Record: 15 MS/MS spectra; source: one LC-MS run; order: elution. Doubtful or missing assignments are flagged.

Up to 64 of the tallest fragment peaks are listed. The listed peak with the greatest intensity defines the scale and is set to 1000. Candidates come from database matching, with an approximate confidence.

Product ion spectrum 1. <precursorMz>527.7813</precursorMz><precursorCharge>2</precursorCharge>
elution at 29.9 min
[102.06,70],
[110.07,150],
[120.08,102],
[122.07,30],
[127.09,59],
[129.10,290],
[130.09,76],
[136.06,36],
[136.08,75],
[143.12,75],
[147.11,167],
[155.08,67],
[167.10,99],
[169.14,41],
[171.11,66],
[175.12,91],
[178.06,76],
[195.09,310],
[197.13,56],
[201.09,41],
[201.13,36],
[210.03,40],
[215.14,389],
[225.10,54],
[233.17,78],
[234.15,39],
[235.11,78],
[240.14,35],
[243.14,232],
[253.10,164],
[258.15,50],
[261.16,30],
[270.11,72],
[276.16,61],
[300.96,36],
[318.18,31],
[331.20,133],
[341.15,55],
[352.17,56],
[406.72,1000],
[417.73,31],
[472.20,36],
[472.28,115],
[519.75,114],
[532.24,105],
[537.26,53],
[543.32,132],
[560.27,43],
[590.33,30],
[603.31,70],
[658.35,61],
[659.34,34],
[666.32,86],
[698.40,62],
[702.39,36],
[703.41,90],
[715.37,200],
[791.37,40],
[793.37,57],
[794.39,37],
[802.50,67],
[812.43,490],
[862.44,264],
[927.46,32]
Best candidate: IEPGDAPVEK (99%)
Chemical formula: C46H75N11O17; Share of listed intensity explained: 53%; Peptide ends: one end was not made by the enzyme
Annotation: imm. E (102.06); internal PG-CO (127.09); y1-H2O (129.10); y1-NH3 (130.09); y1 (147.11); internal PG (155.08); internal PV-CO (169.14); internal PV (197.13); a2 (215.14); b2 (243.14); y2-H2O (258.15); internal PGD (270.11); y2 (276.16); internal PGDA (341.15); y8^2 (406.72); y4 (472.28); y5 (543.32); y6 (658.35); y7 (715.37); y8 (812.43)

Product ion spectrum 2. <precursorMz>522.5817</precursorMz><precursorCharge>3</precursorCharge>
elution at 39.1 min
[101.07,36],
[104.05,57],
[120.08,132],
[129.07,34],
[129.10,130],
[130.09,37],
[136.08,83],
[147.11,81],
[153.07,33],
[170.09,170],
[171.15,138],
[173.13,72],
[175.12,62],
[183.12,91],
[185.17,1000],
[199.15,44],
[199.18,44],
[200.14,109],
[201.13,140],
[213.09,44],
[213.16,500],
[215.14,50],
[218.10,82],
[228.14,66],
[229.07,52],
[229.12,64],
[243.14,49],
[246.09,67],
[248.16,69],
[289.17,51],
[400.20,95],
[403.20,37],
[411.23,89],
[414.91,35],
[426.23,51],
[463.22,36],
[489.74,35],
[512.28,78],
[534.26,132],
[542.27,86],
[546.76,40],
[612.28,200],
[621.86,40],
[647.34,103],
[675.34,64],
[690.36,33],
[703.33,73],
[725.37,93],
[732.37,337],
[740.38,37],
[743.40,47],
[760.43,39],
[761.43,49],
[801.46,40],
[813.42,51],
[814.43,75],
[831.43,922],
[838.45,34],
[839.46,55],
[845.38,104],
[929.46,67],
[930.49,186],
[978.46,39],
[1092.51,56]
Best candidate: NMNINFQNYHNR as its M+1 isotope (90%)
Chemical formula: C66H97N23O20S; Share of listed intensity explained: 14%; Protein match: Regulatory protein YycH domain-containing protein (KII88_08465, A0AB35G1E6)
Annotation: imm. Q (101.07); imm. M (104.05); imm. F (120.08); imm. Y (136.08); y1 (175.12); a2 (218.10); b2-NH3 (229.07); b2 (246.09); y2 (289.17); y3 (426.23); y7^2 (489.74); y8^2 (546.76); y5 (703.33); b7-NH3 (845.38); y7 (978.46); y8 (1092.51)

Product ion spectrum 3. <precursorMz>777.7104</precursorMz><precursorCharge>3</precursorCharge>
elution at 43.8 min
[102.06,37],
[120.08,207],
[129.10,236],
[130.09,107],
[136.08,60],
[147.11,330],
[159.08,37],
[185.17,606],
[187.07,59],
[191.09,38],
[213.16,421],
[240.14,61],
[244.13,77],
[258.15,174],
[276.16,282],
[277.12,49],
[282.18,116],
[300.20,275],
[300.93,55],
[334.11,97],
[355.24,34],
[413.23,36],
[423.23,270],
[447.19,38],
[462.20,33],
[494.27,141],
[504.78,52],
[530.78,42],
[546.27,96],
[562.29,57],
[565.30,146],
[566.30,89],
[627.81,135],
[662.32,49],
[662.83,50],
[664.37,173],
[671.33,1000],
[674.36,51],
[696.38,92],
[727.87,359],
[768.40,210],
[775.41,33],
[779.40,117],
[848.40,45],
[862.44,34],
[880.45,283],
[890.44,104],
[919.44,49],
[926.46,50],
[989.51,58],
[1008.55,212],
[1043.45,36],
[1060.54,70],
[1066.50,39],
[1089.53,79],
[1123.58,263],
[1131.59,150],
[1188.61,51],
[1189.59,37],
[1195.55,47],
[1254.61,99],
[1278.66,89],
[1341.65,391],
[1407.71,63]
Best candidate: DAEQQDDQIVVYTEPSDLHK as its M+1 isotope (80%)
Annotation: imm. E (102.06); y1-H2O (129.10); y1-NH3 (130.09); imm. Y (136.08); y1 (147.11); a2 (159.08); b2 (187.07); y4-H2O (494.27); y6 (696.38); y8 (926.46); b9 (1043.45); y9 (1089.53); y10 (1188.61)

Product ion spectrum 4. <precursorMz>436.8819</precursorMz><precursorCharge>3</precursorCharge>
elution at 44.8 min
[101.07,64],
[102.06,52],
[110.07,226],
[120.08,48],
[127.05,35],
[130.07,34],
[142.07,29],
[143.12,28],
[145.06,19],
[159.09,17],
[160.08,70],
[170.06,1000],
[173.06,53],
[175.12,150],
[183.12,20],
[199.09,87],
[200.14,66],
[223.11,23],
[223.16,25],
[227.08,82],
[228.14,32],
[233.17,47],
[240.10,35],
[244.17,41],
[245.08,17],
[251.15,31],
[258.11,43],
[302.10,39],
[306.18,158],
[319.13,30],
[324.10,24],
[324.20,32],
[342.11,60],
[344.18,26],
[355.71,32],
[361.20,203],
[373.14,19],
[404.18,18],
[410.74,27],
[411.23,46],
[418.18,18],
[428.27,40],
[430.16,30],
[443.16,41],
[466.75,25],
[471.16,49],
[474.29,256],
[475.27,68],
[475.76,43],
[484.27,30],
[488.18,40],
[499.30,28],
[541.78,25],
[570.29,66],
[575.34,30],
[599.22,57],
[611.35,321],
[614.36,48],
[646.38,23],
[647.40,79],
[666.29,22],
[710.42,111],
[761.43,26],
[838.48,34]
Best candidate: none found

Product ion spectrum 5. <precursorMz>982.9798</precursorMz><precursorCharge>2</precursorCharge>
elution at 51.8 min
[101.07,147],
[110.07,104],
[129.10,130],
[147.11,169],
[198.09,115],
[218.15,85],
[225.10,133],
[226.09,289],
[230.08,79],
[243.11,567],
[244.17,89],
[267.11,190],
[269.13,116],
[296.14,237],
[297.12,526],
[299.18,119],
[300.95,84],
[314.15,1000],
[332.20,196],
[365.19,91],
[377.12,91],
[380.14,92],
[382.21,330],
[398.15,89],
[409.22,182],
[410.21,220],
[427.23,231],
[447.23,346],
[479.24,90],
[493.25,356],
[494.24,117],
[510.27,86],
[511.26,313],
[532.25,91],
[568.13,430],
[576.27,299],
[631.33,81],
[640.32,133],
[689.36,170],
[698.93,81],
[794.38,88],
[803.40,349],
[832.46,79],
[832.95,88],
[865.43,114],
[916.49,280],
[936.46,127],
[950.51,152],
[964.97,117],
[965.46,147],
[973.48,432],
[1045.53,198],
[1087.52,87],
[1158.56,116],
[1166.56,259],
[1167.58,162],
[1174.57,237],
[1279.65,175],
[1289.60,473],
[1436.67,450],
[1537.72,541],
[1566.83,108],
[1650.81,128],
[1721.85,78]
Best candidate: QNALTFDEELNLEDNAK as its M+1 isotope (99%)
Chemical formula: C83H130N22O33; Share of listed intensity explained: 65%; Protein match: DUF177 domain-containing protein (KII88_01650, A0AB35FXV4)
Annotation: a1 (101.07); y1-H2O (129.10); y1 (147.11); y2 (218.15); b2-H2O (225.10); b2-NH3 (226.09); internal DN (230.08); b2 (243.11); b3-H2O (296.14); b3-NH3 (297.12); internal NAL (299.18); b3 (314.15); y3 (332.20); b4-H2O (409.22); b4-NH3 (410.21); b4 (427.23); y4 (447.23); b5-H2O (510.27); b5-NH3 (511.26); y5 (576.27); y6 (689.36); y7 (803.40); y8 (916.49); prec-H2O^2 (973.48); y9 (1045.53); y10 (1174.57); y11 (1289.60); y12 (1436.67); y13 (1537.72); y14 (1650.81); y15 (1721.85)

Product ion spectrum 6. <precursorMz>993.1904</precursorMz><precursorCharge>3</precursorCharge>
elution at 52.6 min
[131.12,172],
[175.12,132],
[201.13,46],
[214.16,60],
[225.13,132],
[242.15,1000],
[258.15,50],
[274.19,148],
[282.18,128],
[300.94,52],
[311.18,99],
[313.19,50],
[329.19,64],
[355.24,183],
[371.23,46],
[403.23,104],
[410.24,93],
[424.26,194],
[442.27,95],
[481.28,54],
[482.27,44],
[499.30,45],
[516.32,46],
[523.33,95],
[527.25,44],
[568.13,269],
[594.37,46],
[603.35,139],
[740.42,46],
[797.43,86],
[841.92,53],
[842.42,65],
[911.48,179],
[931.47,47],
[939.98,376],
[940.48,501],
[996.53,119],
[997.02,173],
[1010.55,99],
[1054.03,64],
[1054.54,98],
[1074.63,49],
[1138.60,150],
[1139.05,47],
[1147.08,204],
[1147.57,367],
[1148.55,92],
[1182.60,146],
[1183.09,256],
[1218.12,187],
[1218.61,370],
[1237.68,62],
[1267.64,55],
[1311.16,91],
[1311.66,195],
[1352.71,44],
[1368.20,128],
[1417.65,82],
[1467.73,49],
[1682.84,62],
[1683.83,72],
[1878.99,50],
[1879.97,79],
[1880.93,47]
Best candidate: LQVSVAAGEDLPVTQDDVQVNGHSIEVR as its M+2 isotope (80%); LQVSAVAGEDLPVTQDDVQVNGHSIEVR as its M+2 isotope (5%)
The order of two neighbouring residues is in doubt.
Annotation (first sequence): y1 (175.12); a2 (214.16); b2-NH3 (225.13); b2 (242.15); internal SVA (258.15); y2 (274.19); internal VTQ-H2O (311.18); internal VTQ (329.19); y3 (403.23); b4-H2O (410.24); y4-NH3 (499.30); y4 (516.32); y5 (603.35); y6 (740.42); y7 (797.43); y8 (911.48); y9 (1010.55); y11 (1237.68); y12 (1352.71); y13 (1467.73)

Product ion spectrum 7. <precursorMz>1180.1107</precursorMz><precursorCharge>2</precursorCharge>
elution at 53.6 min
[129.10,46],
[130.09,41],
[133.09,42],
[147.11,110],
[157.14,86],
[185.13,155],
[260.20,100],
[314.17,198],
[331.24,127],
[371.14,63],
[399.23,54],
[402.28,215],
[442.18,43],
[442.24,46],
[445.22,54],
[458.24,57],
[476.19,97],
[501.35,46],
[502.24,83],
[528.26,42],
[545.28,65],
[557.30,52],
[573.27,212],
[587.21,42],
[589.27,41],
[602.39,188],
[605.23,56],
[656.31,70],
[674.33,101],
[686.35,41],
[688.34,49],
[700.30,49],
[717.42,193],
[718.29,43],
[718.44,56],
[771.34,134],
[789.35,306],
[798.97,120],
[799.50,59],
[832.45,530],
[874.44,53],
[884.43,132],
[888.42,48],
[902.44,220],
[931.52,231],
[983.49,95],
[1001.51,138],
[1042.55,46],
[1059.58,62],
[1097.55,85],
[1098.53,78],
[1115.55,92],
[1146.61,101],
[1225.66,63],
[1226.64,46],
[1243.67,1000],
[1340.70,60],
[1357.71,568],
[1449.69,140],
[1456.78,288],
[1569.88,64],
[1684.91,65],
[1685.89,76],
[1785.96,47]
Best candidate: ALEMGATDIVNPSQVN[Deamidated]DTVAAIK as its M+1 isotope (90%)
Chemical formula: C100H168N26O37S; Share of listed intensity explained: 82%; Protein match: 2,3-butanediol dehydrogenase (KII88_05910, A0AB35G017)
Annotation: y1-H2O (129.10); y1-NH3 (130.09); y1 (147.11); a2 (157.14); b2 (185.13); y2 (260.20); b3 (314.17); y3 (331.24); y4 (402.28); internal DIVN (442.24); b4 (445.22); y5 (501.35); b5 (502.24); a6 (545.28); b6 (573.27); y6 (602.39); b7-H2O (656.31); b7 (674.33); y7 (717.42); b8-H2O (771.34); b8 (789.35); y8 (832.45); a9 (874.44); b9-H2O (884.43); b9 (902.44); y9 (931.52); b10-H2O (983.49); b10 (1001.51); y10-NH3 (1042.55); y10 (1059.58); b11-NH3 (1098.53); b11 (1115.55); y11 (1146.61); y12-H2O (1225.66); y12-NH3 (1226.64); y12 (1243.67); y13 (1357.71); y14 (1456.78); y15 (1569.88); y16 (1684.91); y17 (1785.96)

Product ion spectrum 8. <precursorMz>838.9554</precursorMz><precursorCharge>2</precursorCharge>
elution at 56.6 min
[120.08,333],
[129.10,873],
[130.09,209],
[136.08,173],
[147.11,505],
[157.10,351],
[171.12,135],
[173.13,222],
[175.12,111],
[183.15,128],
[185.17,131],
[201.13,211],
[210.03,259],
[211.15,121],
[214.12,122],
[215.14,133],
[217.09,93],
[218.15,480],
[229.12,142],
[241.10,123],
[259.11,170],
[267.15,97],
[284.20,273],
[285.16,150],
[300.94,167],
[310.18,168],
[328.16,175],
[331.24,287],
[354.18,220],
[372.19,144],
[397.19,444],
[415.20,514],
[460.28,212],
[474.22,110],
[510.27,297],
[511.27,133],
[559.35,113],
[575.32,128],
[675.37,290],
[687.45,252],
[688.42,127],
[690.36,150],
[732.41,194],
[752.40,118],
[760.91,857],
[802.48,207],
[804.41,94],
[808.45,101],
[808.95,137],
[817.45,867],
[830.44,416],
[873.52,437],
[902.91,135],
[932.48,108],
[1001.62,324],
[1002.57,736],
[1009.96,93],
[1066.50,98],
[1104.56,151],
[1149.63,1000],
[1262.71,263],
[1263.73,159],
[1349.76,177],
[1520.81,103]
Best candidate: [Carbamyl]-IGNSLFEADKVELAK (90%)
Chemical formula: C74H121N19O25; Share of listed intensity explained: 66%
Annotation: imm. F (120.08); a1 (129.10); y1-NH3 (130.09); y1 (147.11); b1 (157.10); y2-NH3 (201.13); b2 (214.12); y2 (218.15); internal VE (229.12); internal GNS-H2O (241.10); internal GNS (259.11); y3 (331.24); internal GNSL (372.19); b4-H2O (397.19); b4 (415.20); y4 (460.28); b5-H2O (510.27); y5 (559.35); y10^2 (575.32); y12^2 (675.37); y6 (687.45); y13^2 (732.41); y14-NH3^2 (752.40); y14^2 (760.91); y7 (802.48); prec-NH3^2 (830.44); y8 (873.52); y9 (1002.57); y10 (1149.63); y11 (1262.71); y12 (1349.76); y14 (1520.81)

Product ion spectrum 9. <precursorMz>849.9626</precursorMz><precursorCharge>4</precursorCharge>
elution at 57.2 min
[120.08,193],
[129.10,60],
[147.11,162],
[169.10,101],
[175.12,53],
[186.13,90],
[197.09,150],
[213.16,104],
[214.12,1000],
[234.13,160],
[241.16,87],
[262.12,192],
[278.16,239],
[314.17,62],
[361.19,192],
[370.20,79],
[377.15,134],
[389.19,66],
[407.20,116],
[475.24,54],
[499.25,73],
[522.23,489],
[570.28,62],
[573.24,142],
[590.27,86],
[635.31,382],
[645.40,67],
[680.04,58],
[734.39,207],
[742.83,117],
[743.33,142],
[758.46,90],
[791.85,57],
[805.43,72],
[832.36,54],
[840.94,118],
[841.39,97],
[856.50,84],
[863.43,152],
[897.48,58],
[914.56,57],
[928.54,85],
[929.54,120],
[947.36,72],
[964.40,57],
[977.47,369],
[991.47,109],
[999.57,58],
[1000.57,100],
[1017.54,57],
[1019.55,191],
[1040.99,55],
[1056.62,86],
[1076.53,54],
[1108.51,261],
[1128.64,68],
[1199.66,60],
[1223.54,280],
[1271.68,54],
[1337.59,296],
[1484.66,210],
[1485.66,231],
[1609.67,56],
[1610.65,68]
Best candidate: KTLSSATEAQIDLPFIASGEQGPLHLQTSLSR as its M+1 isotope (60%)
Annotation: imm. F (120.08); y1 (175.12); y19^3 (680.04); y15^2 (805.43); y16^2 (840.94); y17^2 (897.48); b10 (1017.54); y19^2 (1019.55)

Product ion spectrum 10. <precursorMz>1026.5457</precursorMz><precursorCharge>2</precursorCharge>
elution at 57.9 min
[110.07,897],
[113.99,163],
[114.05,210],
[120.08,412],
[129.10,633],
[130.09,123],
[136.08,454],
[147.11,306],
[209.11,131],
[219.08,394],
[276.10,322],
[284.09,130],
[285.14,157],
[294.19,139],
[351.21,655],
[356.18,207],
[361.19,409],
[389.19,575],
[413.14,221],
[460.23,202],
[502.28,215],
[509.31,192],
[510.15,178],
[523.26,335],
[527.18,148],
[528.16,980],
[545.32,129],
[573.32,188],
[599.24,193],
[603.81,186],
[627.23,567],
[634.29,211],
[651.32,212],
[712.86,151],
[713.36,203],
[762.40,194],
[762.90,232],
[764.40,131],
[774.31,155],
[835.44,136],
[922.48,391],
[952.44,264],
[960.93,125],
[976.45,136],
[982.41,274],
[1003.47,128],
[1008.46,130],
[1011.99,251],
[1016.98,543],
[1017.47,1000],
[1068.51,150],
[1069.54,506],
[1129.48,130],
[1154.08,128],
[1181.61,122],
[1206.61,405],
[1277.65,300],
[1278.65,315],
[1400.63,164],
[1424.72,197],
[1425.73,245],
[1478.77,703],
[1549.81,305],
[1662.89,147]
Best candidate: M[Oxidation]AGIIAPSILSADYTNLER as its M+1 isotope (85%)
Chemical formula: C89H147N23O30S; Share of listed intensity explained: 26%
Annotation: imm. Y (136.08); b2 (219.08); b3 (276.10); a4 (361.19); b4 (389.19); b5 (502.28); b6-CH4SO (509.31); a6 (545.32); b6 (573.32); y9 (1068.51); y11-NH3 (1277.65); y11-NH3 M+1 (1278.65); y13 (1478.77); y14 (1549.81); y15 (1662.89)

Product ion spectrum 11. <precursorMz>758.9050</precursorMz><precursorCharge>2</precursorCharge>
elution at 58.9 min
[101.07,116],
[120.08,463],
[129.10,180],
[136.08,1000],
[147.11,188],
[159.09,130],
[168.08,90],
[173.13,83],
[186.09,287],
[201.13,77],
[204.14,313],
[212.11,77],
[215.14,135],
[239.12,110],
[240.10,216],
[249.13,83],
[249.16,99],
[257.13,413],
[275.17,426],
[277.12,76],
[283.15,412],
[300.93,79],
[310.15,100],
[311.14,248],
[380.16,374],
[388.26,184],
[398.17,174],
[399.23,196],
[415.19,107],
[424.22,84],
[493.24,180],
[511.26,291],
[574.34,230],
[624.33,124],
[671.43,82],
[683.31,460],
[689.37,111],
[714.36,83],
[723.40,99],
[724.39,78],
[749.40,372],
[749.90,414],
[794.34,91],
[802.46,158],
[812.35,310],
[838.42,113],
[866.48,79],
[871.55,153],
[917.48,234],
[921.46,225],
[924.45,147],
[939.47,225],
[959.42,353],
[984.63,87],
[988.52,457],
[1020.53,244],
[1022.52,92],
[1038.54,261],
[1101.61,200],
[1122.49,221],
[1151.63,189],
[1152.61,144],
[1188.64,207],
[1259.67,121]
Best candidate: QGAASLADLDWLAGK as its M+1 isotope (99%)
Chemical formula: C67H106N18O22; Share of listed intensity explained: 48%; Protein match: Acetolactate synthase AlsS (alsS, A0ABS7V238)
Annotation: a1 (101.07); y1-H2O (129.10); y1 (147.11); imm. W (159.09); b2-H2O (168.08); internal SL-CO (173.13); b2 (186.09); internal SL (201.13); y2 (204.14); b3-H2O (239.12); b3-NH3 (240.10); b3 (257.13); y3 (275.17); b4-NH3 (311.14); y4 (388.26); b5-NH3 (398.17); b5 (415.19); b6-NH3 (511.26); y5 (574.34); y6 (689.37); b8 (714.36); prec-H2O^2 (749.40); prec-H2O^2 M+1 (749.90); y7 (802.46); y8 (917.48); b10-H2O (924.45); y9 (988.52); y10 (1101.61); y11 (1188.64); y12 (1259.67)

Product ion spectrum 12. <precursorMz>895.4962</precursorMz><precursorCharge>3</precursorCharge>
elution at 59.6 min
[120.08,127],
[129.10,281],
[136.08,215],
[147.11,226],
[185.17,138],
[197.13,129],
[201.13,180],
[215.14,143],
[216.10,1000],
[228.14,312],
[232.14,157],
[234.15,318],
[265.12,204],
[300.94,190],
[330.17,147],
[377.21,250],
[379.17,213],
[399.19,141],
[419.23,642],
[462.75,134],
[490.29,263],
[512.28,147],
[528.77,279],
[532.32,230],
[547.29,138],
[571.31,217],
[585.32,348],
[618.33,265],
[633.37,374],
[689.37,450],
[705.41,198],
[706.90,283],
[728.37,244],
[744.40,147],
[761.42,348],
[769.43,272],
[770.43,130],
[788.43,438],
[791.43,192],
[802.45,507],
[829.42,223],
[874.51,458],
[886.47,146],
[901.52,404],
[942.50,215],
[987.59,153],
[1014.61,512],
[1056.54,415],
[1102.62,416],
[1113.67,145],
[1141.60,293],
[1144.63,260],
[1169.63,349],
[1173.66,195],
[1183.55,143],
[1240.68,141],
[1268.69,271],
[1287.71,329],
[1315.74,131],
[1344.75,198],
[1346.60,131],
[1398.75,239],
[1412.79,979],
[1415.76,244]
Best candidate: KQADDGLTLNLVQNADILQTIGQSK as its M+1 isotope (99%)
Chemical formula: C114H195N33O41; Share of listed intensity explained: 41%; Protein match: Coenzyme A biosynthesis bifunctional protein CoaBC (coaBC, A0ABS7V543)
Annotation: y1-H2O (129.10); y1 (147.11); y2 (234.15); y4 (419.23); b9-H2O^2 (462.75); b10^2 (528.77); y5 (532.32); b11^2 (585.32); y6 (633.37); b7 (728.37); y7-NH3 (744.40); y7 (761.42); b15^2 (791.43); b8 (829.42); y8 (874.51); b9 (942.50); y9 (987.59); b10 (1056.54); y10 (1102.62); b11 (1169.63); y11 (1173.66); b12 (1268.69); y12 (1287.71); y13-NH3 (1398.75); y13 (1415.76)

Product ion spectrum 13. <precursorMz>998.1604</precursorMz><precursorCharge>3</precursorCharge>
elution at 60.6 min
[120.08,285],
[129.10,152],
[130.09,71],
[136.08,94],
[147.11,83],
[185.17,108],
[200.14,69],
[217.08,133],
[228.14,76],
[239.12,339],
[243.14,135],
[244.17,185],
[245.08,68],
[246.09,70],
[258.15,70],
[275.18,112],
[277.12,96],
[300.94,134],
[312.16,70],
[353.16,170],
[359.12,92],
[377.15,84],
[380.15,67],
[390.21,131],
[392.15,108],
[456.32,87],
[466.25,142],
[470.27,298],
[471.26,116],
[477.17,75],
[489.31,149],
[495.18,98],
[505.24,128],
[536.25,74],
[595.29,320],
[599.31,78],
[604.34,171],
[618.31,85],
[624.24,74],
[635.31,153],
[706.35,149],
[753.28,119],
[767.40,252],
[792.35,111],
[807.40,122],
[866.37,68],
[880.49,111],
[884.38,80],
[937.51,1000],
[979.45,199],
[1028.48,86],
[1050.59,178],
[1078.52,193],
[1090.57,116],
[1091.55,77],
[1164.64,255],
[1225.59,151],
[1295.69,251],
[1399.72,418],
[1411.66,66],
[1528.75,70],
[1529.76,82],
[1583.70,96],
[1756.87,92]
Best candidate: KYEDVATGDVFGGDELMNIGLYDTLQK as its M+1 isotope (99%)
Chemical formula: C132H203N31O46S; Share of listed intensity explained: 56%; Protein match: Alpha-galactosidase (KII88_02205, A0AB35FY71)
Annotation: imm. F (120.08); y1-H2O (129.10); y1-NH3 (130.09); imm. Y (136.08); y1 (147.11); internal NI-CO (200.14); internal DT (217.08); internal NI (228.14); internal EL (243.14); internal ED (245.08); internal MN (246.09); y2-NH3 (258.15); y2 (275.18); internal GGDE (359.12); internal FGGD (377.15); internal YDT (380.15); y4 (489.31); b4 (536.25); y5 (604.34); b5 (635.31); b6 (706.35); y6 (767.40); b15^2 (792.35); b7 (807.40); y7 (880.49); y8 (937.51); b9 (979.45); y9 (1050.59); b10 (1078.52); y10 (1164.64); b11 (1225.59); y11 (1295.69); b15 (1583.70)

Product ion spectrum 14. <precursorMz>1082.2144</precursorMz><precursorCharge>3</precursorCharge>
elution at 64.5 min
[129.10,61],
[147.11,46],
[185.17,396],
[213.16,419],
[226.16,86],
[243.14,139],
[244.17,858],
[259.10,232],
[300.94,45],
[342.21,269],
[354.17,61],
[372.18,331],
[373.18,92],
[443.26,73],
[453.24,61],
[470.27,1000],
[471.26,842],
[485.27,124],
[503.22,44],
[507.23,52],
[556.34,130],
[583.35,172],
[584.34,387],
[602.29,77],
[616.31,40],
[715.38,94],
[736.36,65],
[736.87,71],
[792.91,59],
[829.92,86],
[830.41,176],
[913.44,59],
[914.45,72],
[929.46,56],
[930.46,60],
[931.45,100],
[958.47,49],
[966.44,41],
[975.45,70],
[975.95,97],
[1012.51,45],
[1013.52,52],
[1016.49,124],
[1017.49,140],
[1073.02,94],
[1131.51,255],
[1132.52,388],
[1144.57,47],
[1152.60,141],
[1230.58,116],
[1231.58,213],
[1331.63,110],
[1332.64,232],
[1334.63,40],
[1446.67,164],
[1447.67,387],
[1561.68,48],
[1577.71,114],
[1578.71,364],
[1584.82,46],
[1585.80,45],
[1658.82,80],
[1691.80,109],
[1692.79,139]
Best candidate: DRESEILDSVVNNIPVYM[Oxidation]PYASALFNNR as its M+2 isotope (60%)
Annotation: b13^2 (736.36); b13^2 M+1 (736.87); b14^2 (792.91); y14^2 (829.92); y14^2 M+1 (830.41); a8 (930.46); b8 (958.47); b10 (1144.57); y10 (1152.60); b14 (1584.82); y14 (1658.82)

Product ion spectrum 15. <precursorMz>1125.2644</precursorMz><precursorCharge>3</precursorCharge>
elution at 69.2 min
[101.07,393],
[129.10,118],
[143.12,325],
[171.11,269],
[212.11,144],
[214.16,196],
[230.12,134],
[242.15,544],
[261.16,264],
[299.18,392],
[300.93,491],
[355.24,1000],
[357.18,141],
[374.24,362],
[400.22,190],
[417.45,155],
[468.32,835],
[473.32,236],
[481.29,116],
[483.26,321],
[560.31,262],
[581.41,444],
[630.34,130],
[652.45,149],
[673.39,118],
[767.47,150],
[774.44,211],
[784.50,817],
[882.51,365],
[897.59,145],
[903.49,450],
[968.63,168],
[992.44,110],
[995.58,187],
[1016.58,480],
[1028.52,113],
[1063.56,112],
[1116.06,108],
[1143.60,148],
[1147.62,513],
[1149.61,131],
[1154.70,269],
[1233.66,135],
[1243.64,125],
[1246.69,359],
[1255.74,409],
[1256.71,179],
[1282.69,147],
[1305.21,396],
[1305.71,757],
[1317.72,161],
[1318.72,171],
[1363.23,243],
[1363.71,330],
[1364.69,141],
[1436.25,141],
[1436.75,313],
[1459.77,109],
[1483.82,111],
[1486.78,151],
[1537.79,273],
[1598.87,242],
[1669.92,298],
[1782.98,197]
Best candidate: GIQTTFDPNLRPALWESQAVMIETINDLAK as its M+2 isotope (85%)
Chemical formula: C150H239N39O47S; Share of listed intensity explained: 39%; Protein match: Sugar kinase (KII88_07145, A0AB35G152)
Annotation: imm. Q (101.07); y1-H2O (129.10); a2 (143.12); b2 (171.11); b3 (299.18); b4 (400.22); internal PNLR (481.29); b5-H2O (483.26); y5 (560.31); b6-H2O (630.34); y6 (673.39); y7 (774.44); y8 (903.49); y9 (1016.58); b19^2 (1063.56); y10 (1147.62); y11 (1246.69); y23^2 (1305.21); y23^2 M+1 (1305.71); y12 (1317.72); y12 M+1 (1318.72); y25^2 (1436.25); y25^2 M+1 (1436.75); y26^2 (1486.78)

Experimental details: Sample details: material: bacterial cells; medium: meat simulation medium; time: exponential growth phase. Proteolysis: trypsin. Fragmentation was carried out by HCD, with Q Exactive HF-X as the instrument.